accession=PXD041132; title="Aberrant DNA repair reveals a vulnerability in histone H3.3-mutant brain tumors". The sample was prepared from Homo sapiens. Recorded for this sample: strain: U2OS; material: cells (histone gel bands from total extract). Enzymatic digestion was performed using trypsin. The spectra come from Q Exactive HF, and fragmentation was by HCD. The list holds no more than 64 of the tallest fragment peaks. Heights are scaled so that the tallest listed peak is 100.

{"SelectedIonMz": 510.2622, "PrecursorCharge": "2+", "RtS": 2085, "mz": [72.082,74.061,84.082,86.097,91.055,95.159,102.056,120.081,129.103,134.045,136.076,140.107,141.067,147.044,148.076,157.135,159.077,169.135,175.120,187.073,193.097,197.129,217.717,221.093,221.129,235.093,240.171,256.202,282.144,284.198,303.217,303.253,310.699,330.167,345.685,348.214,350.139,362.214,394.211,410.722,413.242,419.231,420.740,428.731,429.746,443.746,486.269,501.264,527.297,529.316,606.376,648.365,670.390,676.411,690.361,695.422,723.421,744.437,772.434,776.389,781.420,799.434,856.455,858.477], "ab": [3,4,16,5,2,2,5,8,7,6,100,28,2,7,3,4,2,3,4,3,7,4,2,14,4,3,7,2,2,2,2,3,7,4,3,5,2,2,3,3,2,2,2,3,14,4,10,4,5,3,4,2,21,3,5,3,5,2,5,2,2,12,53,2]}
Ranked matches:
1) YGEK[+56.0262]RPVD	0.90
Chemical formula: C45H70N12O15
Calculated monoisotopic mass: 1018.5084 Da
Precursor mass error: +1.5 ppm
Intensity explained: 60%
Cleavages seen: 7 of 7
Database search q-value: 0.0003
Neutral mass: 1018.510 Da
Stretches of unproven order: none
Assigned peaks: 136.076: imm(Y), 856.455: y7, 670.390: y5, 221.093: b2, 799.434: y6, 486.269: y4, 193.097: a2, 134.045: y1, 527.297: GEK[+56.0262]R internal, 690.361: b5, 102.056: imm(E), 330.167: y3, 197.129: PV internal, 501.264: precursor-H2O++, 443.746: b7++, 394.211: b6++, 345.685: b5++, 72.082: imm(V), 169.135: PV-CO internal, 428.731: y7++, 187.073: GE internal, 159.077: GE-CO internal, 781.420: y6-H2O, 350.139: b3